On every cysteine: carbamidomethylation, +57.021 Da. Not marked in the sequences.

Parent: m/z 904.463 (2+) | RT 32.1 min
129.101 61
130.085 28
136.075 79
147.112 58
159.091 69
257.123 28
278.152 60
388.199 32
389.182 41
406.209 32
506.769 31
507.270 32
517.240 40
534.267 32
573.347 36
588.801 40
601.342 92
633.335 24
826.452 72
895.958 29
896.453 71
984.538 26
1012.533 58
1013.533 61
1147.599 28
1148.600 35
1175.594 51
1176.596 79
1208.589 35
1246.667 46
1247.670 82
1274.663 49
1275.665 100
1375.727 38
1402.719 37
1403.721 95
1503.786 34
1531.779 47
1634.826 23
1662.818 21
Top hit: RPTFVPQWYVQQMK
Chance of being right: 0.99
Backbone bonds with an ion: 8 of 13
Observed mass: 1806.911 Da
Order not shown by the fragments: R1-V5, P6-Q7
Fragment assignments:
129.101 61 y(1)-H2O
130.085 28 y(1)-NH3
136.075 79 imm(Y)
147.112 58 y(1)
159.091 69 imm(W)
257.123 28 int(QQ)
278.152 60 y(2)
388.199 32 y(3)-H2O
389.182 41 y(3)-NH3
406.209 32 y(3)
506.769 31 b(8)(2+)
507.270 32 b(8)(2+)+i
517.240 40 y(4)-NH3
534.267 32 y(4)
573.347 36 a(5)
588.801 40 ?
601.342 92 b(5)
633.335 24 y(5)
826.452 72 b(7)
895.958 29 parent-NH3(2+)
896.453 71 ?
984.538 26 a(8)
1012.533 58 b(8)
1013.533 61 b(8)+i
1147.599 28 a(9)
1148.600 35 a(9)+i
1175.594 51 b(9)
1176.596 79 ?
1208.589 35 ?
1246.667 46 a(10)
1247.670 82 ?
1274.663 49 b(10)
1275.665 100 ?
1375.727 38 ?
1402.719 37 b(11)
1403.721 95 ?
1503.786 34 ?
1531.779 47 ?
1634.826 23 ?
1662.818 21 ?

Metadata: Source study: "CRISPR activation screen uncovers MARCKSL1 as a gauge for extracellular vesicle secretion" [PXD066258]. The sample was sourced from Homo sapiens. The enzyme used for digestion was trypsin. Spectra were acquired by HCD fragmentation.